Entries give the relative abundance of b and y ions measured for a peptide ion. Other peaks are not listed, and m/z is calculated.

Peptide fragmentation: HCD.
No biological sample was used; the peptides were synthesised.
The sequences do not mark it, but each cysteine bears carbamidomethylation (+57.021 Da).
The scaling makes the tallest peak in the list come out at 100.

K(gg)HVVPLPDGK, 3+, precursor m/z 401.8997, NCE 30
147.113 = 3 = y(1)
190.606 = 4 = b(2) 2+
204.134 = 40 = y(2)
208.611 = 10 = y(4) 2+
240.140 = 8 = b(3) 2+
289.674 = 4 = b(4) 2+
313.679 = 7 = y(6) 2+
319.161 = 13 = y(3)
338.200 = 7 = b(5) 2+
380.204 = 19 = b(2)
416.214 = 100 = y(4)
479.272 = 15 = b(3)
481.277 = 6 = y(9) 2+
529.298 = 7 = y(5)
578.341 = 20 = b(4)
626.351 = 29 = y(6)
675.394 = 1 = b(5)
725.419 = 6 = y(7)
788.478 = 2 = b(6)
824.488 = 3 = y(8)

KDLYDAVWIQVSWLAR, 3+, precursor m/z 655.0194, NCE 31
175.119 = 14 = y(1)
244.129 = 4 = b(2)
246.156 = 14 = y(2)
357.213 = 4 = b(3)
359.240 = 16 = y(3)
486.785 = 2 = y(8) 2+
496.248 = 9 = b(8) 2+
520.277 = 4 = b(4)
545.319 = 28 = y(4)
552.790 = 1 = b(9) 2+
616.819 = 2 = b(10) 2+
632.352 = 100 = y(5)
635.304 = 12 = b(5)
666.353 = 1 = b(11) 2+
706.341 = 19 = b(6)
709.869 = 1 = b(12) 2+
731.420 = 77 = y(6)
805.409 = 74 = b(7)
859.478 = 95 = y(7)
860.464 = 41 = y(14) 2+
972.562 = 22 = y(8)
991.488 = 57 = b(8)
1104.572 = 16 = b(9)
1158.642 = 6 = y(9)
1232.631 = 7 = b(10)

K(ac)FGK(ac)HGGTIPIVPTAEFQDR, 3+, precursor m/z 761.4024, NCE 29
175.119 = 6 = y(1)
449.233 = 5 = b(8) 2+
482.230 = 31 = y(8) 2+
505.775 = 8 = b(9) 2+
531.764 = 3 = y(9) 2+
554.301 = 21 = b(10) 2+
565.273 = 8 = y(4)
610.843 = 4 = b(11) 2+
636.833 = 3 = y(11) 2+
660.377 = 2 = b(12) 2+
682.367 = 3 = b(5)
694.315 = 5 = y(5)
739.389 = 1 = b(6)
765.353 = 11 = y(6)
796.410 = 3 = b(7)
866.400 = 13 = y(7)
869.450 = 1 = y(16) 2+
897.458 = 9 = b(8)
963.453 = 100 = y(8)
1010.542 = 33 = b(9)
1062.521 = 10 = y(9)
1175.605 = 2 = y(10)
1220.679 = 9 = b(11)
1272.658 = 11 = y(11)
1319.747 = 11 = b(12)

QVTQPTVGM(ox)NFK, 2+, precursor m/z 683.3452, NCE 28
147.113 = 4 = y(1)
228.134 = 27 = b(2)
294.181 = 2 = y(2)
329.182 = 15 = b(3)
408.224 = 3 = y(3)
455.229 = 18 = y(8) 2+
457.241 = 7 = b(4)
555.260 = 2 = y(4)
612.281 = 21 = y(5)
711.349 = 8 = y(6)
812.397 = 6 = y(7)
909.450 = 100 = y(8)
1037.508 = 6 = y(9)
1138.556 = 28 = y(10)
1237.625 = 1 = y(11)

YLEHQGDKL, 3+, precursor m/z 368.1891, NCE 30
132.102 = 51 = y(1)
260.197 = 40 = y(2)
277.155 = 10 = b(2)
349.185 = 100 = y(6) 2+
375.224 = 8 = y(3)
413.706 = 56 = y(7) 2+
432.245 = 43 = y(4)
470.248 = 60 = y(8) 2+
560.304 = 29 = y(5)
697.363 = 43 = y(6)
826.405 = 38 = y(7)

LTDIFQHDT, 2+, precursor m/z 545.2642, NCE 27
120.066 = 1 = y(1)
215.139 = 50 = b(2)
235.092 = 2 = y(2)
330.166 = 40 = b(3)
372.151 = 38 = y(3)
380.685 = 1 = y(6) 2+
443.250 = 7 = b(4)
485.735 = 3 = b(8) 2+
488.722 = 7 = y(8) 2+
500.210 = 14 = y(4)
590.318 = 2 = b(5)
647.278 = 60 = y(5)
760.362 = 23 = y(6)
875.389 = 100 = y(7)
976.437 = 45 = y(8)

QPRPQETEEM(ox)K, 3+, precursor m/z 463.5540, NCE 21
147.113 = 2 = y(1)
191.614 = 26 = b(3) 2+
226.119 = 5 = b(2)
240.140 = 24 = b(4) 2+
276.620 = 2 = y(4) 2+
294.148 = 6 = y(2)
304.169 = 68 = b(5) 2+
327.144 = 28 = y(5) 2+
368.690 = 45 = b(6) 2+
382.220 = 23 = b(3)
391.665 = 2 = y(6) 2+
419.214 = 17 = b(7) 2+
423.191 = 14 = y(3)
479.272 = 2 = b(4)
504.221 = 5 = y(8) 2+
548.257 = 2 = b(9) 2+
552.233 = 36 = y(4)
607.331 = 42 = b(5)
621.775 = 2 = b(10) 2+
653.281 = 81 = y(5)
736.374 = 20 = b(6)
782.324 = 100 = y(6)
910.382 = 7 = y(7)

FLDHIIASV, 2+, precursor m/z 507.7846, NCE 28
118.086 = 56 = y(1)
205.118 = 100 = y(2)
261.160 = 4 = b(2)
276.155 = 10 = y(3)
313.668 = 2 = b(5) 2+
370.211 = 4 = b(6) 2+
376.187 = 1 = b(3)
405.729 = 3 = b(7) 2+
449.245 = 5 = b(8) 2+
513.246 = 28 = b(4)
626.330 = 62 = b(5)
739.414 = 45 = b(6)
754.409 = 4 = y(7)
810.451 = 48 = b(7)
867.493 = 2 = y(8)
897.483 = 24 = b(8)

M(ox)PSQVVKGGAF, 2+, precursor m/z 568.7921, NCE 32
166.086 = 74 = y(1)
237.123 = 18 = y(2)
245.095 = 61 = b(2)
294.145 = 2 = y(3)
332.127 = 15 = b(3)
351.166 = 4 = y(4)
450.734 = 2 = b(9) 2+
460.186 = 13 = b(4)
479.261 = 96 = y(5)
486.253 = 7 = b(10) 2+
495.274 = 55 = y(10) 2+
559.254 = 20 = b(5)
578.330 = 100 = y(6)
658.323 = 16 = b(6)
677.398 = 63 = y(7)
805.457 = 26 = y(8)
843.439 = 2 = b(8)
892.489 = 52 = y(9)
900.461 = 4 = b(9)
971.498 = 5 = b(10)
989.541 = 25 = y(10)

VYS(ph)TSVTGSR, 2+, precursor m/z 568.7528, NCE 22
175.119 = 4 = y(1)
263.139 = 49 = b(2)
319.172 = 18 = y(3)
420.220 = 44 = y(4)
430.137 = 15 = b(3)
606.321 = 36 = y(6)
618.217 = 3 = b(5)
707.368 = 33 = y(7)
874.367 = 100 = y(8)
875.355 = 32 = b(8)
1037.430 = 9 = y(9)

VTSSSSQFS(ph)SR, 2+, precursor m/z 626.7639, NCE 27
175.119 = 7 = y(1)
201.123 = 70 = b(2)
262.151 = 14 = y(2)
288.155 = 3 = b(3)
375.187 = 5 = b(4)
429.149 = 13 = y(3)
439.674 = 5 = y(7) 2+
462.219 = 4 = b(5)
483.190 = 4 = y(8) 2+
526.706 = 20 = y(9) 2+
549.251 = 2 = b(6)
576.218 = 16 = y(4)
577.230 = 21 = y(10) 2+
677.310 = 4 = b(7)
704.276 = 4 = y(5)
791.308 = 34 = y(6)
824.378 = 2 = b(8)
878.340 = 37 = y(7)
965.372 = 36 = y(8)
1052.404 = 100 = y(9)
1153.452 = 14 = y(10)

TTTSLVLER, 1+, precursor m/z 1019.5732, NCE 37
175.119 = 100 = y(1)
203.103 = 26 = b(2)
304.162 = 16 = y(2)
391.182 = 30 = b(4)
417.246 = 16 = y(3)
504.266 = 18 = b(5)
516.314 = 13 = y(4)
603.335 = 8 = b(6)
629.398 = 9 = y(5)
716.419 = 10 = b(7)
817.478 = 8 = y(7)
918.525 = 6 = y(8)